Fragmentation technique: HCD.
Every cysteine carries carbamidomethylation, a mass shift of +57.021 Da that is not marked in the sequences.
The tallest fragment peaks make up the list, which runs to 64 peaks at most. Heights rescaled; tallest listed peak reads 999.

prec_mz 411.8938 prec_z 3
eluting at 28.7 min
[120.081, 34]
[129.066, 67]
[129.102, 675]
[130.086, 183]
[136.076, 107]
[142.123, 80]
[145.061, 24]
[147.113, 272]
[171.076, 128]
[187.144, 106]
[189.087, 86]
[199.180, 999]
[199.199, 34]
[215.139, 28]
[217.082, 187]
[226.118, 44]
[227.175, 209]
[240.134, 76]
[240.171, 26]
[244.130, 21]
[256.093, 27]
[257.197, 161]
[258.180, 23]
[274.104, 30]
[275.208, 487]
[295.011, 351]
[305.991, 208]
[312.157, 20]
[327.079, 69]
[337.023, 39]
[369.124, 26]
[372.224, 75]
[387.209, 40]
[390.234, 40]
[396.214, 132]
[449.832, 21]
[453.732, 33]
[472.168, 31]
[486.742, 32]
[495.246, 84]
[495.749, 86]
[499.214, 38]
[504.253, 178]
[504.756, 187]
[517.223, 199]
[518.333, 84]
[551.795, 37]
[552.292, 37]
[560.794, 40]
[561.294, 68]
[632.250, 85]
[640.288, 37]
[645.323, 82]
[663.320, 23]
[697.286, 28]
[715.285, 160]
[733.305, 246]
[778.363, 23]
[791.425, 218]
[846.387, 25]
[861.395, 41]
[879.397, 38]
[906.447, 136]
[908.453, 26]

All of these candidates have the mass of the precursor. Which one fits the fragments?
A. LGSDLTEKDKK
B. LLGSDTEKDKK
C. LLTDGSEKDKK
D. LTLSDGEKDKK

C; LLTDGSEKDKK. Matches (b and y ions) = 5 for A, 7 for B, 11 for C and 8 for D.

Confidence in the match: almost certain
Peak identities: 129.102 y1-H2O, 130.086 y1-NH3, 145.061 GS internal, 147.113 y1, 187.144 LT-CO internal, 189.087 TD-CO internal, 199.180 a2, 215.139 LT internal, 217.082 TD internal, 227.175 b2, 244.130 KD internal, 256.093 TDG-H2O internal, 257.197 y2-H2O, 258.180 y2-NH3, 274.104 TDG internal, 275.208 y2, 372.224 y3-H2O, 387.209 y7-H2O^2+, 390.234 y3, 396.214 y7^2+, 453.732 y8^2+, 495.246 y9-H2O^2+, 495.749 y9-H2O^2+ 13C, 504.253 y9^2+, 504.756 y9^2+ 13C, 518.333 y4, 560.794 y10^2+, 791.425 y7, 906.447 y8